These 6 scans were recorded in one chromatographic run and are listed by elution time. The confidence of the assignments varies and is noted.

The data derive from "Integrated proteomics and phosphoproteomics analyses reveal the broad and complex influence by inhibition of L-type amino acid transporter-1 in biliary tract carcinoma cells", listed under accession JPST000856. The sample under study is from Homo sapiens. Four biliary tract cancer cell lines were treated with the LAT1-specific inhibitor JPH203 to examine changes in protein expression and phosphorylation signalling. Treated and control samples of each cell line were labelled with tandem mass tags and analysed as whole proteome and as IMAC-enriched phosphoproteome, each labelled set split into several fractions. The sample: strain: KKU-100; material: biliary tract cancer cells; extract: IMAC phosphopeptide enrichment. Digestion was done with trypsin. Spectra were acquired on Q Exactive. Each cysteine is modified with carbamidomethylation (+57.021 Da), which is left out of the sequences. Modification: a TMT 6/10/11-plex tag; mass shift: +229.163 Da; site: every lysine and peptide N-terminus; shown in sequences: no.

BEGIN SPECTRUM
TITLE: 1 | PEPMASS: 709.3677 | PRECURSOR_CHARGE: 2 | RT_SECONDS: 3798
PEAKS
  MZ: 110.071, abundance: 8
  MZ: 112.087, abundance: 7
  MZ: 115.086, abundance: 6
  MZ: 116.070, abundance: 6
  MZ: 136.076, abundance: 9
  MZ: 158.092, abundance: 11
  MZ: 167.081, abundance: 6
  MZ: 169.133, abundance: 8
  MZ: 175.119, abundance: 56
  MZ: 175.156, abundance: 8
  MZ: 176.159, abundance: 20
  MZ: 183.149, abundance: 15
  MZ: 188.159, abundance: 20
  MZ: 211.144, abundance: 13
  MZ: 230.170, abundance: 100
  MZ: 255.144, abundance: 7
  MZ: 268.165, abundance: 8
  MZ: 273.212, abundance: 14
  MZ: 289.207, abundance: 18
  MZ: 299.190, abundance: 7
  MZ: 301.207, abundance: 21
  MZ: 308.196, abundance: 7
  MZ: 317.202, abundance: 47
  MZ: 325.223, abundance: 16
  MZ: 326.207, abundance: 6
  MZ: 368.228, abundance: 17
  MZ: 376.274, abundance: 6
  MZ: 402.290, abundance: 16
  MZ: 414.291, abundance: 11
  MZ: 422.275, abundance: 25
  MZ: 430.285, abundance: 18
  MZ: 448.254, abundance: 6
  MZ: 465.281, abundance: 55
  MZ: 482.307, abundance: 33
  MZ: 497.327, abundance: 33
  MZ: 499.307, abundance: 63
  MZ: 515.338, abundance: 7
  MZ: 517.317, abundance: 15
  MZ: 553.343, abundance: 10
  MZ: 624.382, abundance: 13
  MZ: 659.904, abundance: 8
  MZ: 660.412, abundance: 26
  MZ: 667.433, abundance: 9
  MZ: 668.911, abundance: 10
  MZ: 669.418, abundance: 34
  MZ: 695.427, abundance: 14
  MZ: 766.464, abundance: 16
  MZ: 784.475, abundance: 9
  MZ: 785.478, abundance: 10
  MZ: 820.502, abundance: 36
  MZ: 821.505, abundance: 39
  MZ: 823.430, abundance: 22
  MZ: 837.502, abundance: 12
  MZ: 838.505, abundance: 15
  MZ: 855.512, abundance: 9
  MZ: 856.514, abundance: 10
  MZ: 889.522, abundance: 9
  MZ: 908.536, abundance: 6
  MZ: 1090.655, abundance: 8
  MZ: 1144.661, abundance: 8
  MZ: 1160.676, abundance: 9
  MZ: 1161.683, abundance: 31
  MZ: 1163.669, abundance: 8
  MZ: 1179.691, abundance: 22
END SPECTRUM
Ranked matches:
* ALT(ph)PLTSSYR	good
Fragment annotation: 175.119 y1, 823.430 y7, 301.207 b1, 414.291 b2, 158.092 y1-NH3, 497.327 b3-H3PO4, 273.212 a1, 112.087 imm R-NH3, 136.076 imm Y, 230.170 cleaved tag

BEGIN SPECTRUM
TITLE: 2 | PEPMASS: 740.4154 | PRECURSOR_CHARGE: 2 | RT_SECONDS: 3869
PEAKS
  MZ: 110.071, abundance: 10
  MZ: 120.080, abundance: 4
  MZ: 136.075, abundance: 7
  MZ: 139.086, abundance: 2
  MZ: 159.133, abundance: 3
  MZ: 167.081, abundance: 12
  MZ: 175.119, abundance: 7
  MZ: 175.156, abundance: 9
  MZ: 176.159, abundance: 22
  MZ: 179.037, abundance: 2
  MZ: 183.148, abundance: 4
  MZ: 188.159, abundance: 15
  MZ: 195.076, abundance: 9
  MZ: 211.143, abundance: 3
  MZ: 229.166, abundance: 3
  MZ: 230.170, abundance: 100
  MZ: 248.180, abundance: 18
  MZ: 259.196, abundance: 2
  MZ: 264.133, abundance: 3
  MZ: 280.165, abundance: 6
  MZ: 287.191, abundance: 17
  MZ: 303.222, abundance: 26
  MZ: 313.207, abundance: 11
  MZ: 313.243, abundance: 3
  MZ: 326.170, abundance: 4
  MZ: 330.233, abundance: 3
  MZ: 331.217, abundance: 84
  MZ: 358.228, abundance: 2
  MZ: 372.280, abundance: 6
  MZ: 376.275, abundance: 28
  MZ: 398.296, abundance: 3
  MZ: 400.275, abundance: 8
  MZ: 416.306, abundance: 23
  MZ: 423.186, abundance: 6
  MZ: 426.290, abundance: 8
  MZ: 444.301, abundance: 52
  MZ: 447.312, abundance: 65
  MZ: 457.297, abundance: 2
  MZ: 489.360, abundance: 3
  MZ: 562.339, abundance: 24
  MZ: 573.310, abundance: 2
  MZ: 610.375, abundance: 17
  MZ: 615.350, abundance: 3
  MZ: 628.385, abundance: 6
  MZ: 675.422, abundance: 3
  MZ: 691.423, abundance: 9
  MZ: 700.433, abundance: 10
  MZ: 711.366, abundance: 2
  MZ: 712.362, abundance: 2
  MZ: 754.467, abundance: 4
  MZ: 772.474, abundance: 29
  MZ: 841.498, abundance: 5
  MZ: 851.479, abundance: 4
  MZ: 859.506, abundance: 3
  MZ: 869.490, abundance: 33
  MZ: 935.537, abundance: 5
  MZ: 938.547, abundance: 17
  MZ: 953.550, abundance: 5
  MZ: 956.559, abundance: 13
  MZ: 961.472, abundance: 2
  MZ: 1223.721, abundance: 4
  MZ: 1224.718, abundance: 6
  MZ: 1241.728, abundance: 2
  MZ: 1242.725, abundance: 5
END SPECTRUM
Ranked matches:
* TLPS(ph)PIDAK	firm
Fragment annotation: 376.275 y1, 447.312 y2, 562.339 y3, 675.422 y4, 772.474 y5, 331.217 b1, 444.301 b2, 754.467 y5-H2O, 841.498 y6-H3PO4, 938.547 y7-H3PO4, 426.290 b2-H2O, 610.375 b4-H3PO4, 935.537 b7-H3PO4, 303.222 a1, 416.306 a2, 691.423 parent-H3PO4++, 183.148 internal-LP-CO, 211.143 internal-LP, 326.170 internal-PID, 230.170 cleaved tag

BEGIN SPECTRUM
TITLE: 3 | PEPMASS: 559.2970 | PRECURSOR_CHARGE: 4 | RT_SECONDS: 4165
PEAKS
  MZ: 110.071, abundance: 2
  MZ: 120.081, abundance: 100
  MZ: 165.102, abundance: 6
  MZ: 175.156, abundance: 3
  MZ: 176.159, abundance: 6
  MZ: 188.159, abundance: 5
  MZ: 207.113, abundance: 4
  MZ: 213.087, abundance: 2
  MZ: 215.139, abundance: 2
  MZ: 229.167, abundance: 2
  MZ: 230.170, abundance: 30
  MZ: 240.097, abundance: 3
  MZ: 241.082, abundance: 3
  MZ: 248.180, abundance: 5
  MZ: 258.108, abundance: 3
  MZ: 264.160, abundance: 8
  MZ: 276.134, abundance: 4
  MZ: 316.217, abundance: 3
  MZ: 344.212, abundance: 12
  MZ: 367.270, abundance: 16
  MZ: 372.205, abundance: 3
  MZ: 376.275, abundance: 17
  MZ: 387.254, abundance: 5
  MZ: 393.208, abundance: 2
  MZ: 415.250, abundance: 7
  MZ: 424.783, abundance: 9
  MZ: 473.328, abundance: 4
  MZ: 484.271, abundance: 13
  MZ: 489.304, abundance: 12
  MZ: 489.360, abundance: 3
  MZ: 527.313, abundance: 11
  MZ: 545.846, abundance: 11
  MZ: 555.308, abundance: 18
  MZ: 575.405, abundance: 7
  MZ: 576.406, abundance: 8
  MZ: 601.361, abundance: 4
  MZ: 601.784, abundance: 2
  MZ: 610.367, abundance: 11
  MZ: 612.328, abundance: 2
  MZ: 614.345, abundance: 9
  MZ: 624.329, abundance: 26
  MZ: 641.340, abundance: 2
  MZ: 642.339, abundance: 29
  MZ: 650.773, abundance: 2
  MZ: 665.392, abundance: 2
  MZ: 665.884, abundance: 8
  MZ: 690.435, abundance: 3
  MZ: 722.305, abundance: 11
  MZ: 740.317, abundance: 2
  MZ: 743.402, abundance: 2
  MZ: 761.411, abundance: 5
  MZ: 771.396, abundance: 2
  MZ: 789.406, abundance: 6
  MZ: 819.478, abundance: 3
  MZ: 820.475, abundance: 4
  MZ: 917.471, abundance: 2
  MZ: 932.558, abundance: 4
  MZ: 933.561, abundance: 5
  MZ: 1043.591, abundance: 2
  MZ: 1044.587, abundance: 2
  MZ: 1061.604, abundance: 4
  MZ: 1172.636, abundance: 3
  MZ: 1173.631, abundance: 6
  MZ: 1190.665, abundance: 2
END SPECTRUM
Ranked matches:
* NAS(ph)ASFQELEDKK	firm
Fragment annotation: 376.275 y1, 367.270 y2++, 424.783 y3++, 489.304 y4++, 545.846 y5++, 610.367 y6++, 344.212 b1, 415.250 b2, 740.317 b5, 601.361 y6-H2O++, 665.392 y7-H2O++, 665.884 y7-NH3++, 484.271 b3-H3PO4, 555.308 b4-H3PO4, 642.339 b5-H3PO4, 722.305 b5-H2O, 789.406 b6-H3PO4, 917.471 b7-H3PO4, 316.217 a1, 387.254 a2, 240.097 internal-QE-H2O, 258.108 internal-QE, 276.134 internal-FQ, 120.081 imm F, 230.170 cleaved tag

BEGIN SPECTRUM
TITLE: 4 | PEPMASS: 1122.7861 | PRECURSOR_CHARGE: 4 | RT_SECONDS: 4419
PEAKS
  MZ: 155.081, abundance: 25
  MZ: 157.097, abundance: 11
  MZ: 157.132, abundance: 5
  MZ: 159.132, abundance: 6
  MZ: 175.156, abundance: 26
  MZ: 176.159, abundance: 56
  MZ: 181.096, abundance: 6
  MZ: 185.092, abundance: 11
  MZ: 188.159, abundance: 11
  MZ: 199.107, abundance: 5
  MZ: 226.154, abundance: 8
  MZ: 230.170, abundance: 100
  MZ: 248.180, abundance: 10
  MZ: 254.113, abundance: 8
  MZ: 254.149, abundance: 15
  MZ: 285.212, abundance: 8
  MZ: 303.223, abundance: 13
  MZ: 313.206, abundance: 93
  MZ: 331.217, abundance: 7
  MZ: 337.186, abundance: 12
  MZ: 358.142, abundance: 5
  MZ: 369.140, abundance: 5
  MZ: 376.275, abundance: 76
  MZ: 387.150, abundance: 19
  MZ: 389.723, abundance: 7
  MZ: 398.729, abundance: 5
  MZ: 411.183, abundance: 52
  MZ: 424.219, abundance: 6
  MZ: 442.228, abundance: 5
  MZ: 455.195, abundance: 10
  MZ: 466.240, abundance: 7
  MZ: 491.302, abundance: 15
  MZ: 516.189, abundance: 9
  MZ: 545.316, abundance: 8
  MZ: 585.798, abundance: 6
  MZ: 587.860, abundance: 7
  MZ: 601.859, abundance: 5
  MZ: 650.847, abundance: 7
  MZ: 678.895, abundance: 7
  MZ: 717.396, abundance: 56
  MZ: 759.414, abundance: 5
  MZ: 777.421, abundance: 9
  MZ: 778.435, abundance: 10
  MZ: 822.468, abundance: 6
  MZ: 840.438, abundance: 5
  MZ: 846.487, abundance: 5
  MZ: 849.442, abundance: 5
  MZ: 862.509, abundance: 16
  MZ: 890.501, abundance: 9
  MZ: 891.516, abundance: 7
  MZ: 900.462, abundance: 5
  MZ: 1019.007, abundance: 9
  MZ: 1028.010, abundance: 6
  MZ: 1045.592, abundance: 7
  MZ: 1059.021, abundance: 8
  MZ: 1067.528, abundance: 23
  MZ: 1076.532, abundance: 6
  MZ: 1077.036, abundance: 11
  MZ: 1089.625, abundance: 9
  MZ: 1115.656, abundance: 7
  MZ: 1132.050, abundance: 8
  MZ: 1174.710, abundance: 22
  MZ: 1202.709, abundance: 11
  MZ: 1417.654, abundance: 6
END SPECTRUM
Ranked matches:
* T(ph)PPRDLPTIPGVTSPSSDEPPMEASQSHLRNS(ph)PEDK	fair
* T(ph)PPRDLPTIPGVTSPSSDEPPMEASQS(ph)HLRNSPEDK	speculative
Fragment annotation under the best match: 376.275 y1, 491.302 y2, 717.396 y4, 411.183 b1, 650.847 b9++, 777.421 b12++, 900.462 y6-H3PO4, 840.438 y13-H3PO4++, 1019.007 y16-H3PO4++, 1067.528 y17-H3PO4++, 1132.050 y18-H3PO4++, 778.435 b5-H3PO4, 389.723 b5-H3PO4++, 891.516 b6-H3PO4, 1089.625 b8-H3PO4, 545.316 b8-H3PO4++, 1202.709 b9-H3PO4, 601.859 b9-H3PO4++, 678.895 b11-H3PO4++, 822.468 b14-H3PO4++, 254.149 internal-PGV, 358.142 internal-PME, 387.150 internal-PSSD, 442.228 internal-PGVTS, 455.195 internal-EPPM, 466.240 internal-PPRD, 516.189 internal-PSSDE, 230.170 cleaved tag

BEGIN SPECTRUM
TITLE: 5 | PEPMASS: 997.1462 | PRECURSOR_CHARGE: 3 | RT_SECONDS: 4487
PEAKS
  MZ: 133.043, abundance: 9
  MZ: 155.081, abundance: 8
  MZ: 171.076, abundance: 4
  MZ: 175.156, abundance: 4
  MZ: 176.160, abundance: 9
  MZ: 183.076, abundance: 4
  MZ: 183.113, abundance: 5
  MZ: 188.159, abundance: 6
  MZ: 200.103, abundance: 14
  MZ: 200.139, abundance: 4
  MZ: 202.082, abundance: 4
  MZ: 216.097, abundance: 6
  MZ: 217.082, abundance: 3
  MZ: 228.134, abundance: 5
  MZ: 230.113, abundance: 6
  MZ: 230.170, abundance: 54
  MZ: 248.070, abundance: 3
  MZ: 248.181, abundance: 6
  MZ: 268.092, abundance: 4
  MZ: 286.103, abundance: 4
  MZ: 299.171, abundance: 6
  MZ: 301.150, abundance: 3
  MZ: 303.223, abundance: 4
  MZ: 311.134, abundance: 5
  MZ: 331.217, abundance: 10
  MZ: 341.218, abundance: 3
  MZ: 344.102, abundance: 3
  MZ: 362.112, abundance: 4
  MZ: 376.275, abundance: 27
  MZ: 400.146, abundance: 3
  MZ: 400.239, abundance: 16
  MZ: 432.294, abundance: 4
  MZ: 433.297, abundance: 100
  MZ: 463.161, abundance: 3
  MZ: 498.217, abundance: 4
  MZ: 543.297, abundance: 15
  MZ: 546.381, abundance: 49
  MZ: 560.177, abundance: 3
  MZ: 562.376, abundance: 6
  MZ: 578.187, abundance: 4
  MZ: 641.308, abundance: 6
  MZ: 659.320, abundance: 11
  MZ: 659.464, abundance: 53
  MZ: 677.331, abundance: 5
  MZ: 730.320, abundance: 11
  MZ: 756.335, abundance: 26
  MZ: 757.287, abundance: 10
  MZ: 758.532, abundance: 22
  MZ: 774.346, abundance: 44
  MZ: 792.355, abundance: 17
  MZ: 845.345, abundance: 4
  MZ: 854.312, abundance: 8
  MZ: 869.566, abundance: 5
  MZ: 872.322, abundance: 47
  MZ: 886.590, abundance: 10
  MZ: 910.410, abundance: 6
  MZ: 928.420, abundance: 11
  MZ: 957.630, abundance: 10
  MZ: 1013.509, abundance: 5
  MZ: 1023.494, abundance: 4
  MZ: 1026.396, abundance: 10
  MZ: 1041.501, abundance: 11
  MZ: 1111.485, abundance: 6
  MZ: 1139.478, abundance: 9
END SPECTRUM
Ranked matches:
* TS(ph)GSDDPGICSNTDSTQAQVLLGK	fair
* TSGS(ph)DDPGICSNTDSTQAQVLLGK	speculative
Fragment annotation under the best match: 376.275 y1, 433.297 y2, 546.381 y3, 659.464 y4, 758.532 y5, 886.590 y6, 957.630 y7, 331.217 b1, 498.217 b2, 872.322 b6, 1026.396 b8, 1139.478 b9, 869.566 y6-NH3, 400.239 b2-H3PO4, 659.320 b5-H3PO4, 774.346 b6-H3PO4, 854.312 b6-H2O, 928.420 b8-H3PO4, 1041.501 b9-H3PO4, 303.223 a1, 1111.485 a9, 155.081 internal-PG, 200.103 internal-QA, 200.139 internal-QV-CO, 202.082 internal-SN, 216.097 internal-NT, 217.082 internal-TD, 228.134 internal-QV, 230.113 internal-TQ, 248.070 internal-CS, 299.171 internal-AQV, 301.150 internal-TQA, 341.218 internal-QVL, 344.102 internal-CSN-H2O, 362.112 internal-CSN, 463.161 internal-CSNT, 133.043 imm C(cam), 230.170 cleaved tag

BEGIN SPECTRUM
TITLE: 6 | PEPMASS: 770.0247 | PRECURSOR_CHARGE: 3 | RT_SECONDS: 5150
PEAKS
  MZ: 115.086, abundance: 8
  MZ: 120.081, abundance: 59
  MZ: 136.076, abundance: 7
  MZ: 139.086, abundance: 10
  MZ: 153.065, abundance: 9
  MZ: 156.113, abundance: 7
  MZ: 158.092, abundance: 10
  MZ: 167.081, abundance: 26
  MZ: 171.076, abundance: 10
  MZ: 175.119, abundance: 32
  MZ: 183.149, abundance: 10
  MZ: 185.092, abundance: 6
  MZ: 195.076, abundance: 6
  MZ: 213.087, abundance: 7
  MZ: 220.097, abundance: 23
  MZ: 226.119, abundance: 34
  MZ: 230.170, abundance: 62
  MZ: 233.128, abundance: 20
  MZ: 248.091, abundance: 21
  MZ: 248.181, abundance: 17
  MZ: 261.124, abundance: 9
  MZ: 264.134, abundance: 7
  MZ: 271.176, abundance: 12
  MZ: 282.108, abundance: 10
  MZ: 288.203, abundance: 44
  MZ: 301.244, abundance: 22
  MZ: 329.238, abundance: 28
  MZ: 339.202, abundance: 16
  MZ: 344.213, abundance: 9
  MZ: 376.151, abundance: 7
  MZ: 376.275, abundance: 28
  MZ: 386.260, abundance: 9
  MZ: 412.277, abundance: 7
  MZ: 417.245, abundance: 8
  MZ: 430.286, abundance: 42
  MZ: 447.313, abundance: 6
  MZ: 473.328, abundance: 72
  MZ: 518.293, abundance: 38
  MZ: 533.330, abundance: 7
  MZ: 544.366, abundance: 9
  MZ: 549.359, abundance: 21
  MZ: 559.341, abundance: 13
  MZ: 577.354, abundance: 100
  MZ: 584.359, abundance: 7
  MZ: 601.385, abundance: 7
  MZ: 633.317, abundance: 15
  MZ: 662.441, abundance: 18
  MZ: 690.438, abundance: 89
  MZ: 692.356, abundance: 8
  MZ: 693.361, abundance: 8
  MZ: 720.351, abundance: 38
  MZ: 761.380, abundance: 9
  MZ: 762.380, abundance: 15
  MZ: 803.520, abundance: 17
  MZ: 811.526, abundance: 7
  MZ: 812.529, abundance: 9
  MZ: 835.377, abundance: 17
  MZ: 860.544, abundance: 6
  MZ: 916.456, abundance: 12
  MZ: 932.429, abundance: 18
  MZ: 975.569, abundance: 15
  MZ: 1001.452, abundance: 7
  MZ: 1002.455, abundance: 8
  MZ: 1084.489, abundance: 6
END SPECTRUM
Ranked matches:
* VTFLIGDSM(ox)S(ph)PDSDTELR	good
* VTFLIGDS(ph)M(ox)SPDSDTELR	speculative
Fragment annotation under the best match: 175.119 y1, 288.203 y2, 417.245 y3, 518.293 y4, 633.317 y5, 720.351 y6, 835.377 y7, 932.429 y8, 329.238 b1, 430.286 b2, 577.354 b3, 690.438 b4, 803.520 b5, 860.544 b6, 975.569 b7, 158.092 y1-NH3, 271.176 y2-NH3, 1001.452 y9-H3PO4, 412.277 b2-H2O, 559.341 b3-H2O, 301.244 a1, 549.359 a3, 662.441 a4, 185.092 internal-PD-CO, 213.087 internal-PD, 120.081 imm F, 230.170 cleaved tag, 1002.455 y9-H3PO4 13C